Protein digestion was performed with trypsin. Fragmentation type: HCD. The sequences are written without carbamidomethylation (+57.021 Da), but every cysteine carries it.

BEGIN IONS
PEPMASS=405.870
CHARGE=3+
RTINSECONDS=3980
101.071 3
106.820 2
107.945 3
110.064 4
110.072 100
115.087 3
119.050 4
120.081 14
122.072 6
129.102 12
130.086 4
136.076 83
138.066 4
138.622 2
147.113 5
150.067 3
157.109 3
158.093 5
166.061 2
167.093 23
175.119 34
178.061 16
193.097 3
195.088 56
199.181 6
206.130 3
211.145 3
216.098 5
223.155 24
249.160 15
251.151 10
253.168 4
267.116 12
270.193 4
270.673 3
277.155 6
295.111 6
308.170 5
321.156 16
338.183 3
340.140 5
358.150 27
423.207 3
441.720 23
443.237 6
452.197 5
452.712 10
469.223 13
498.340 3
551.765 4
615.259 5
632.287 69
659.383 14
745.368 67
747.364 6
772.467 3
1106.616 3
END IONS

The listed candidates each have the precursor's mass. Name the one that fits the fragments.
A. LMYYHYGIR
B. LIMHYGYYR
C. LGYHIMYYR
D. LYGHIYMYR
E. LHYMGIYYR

Answer: D
In terms of matched b and y ions, the counts are 2 for A, 3 for B, 6 for C, 8 for D and 4 for E.

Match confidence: 99%
Peak assignments: 175.119: y1 | 338.183: y2 | 469.223: y3 | 632.287: y4 | 745.368: y5 | 441.720: y6(2+) | 551.765: y8(2+) | 277.155: b2 | 157.109: y1-H2O | 158.093: y1-NH3 | 321.156: y2-NH3 | 452.197: y3-NH3 | 615.259: y4-NH3 | 249.160: a2 | 167.093: GH-CO internal | 195.088: GH internal | 223.155: HI-CO internal | 251.151: HI internal | 267.116: YM-CO internal | 295.111: YM internal | 308.170: GHI internal | 358.150: YGH internal | 110.072: imm H | 136.076: imm Y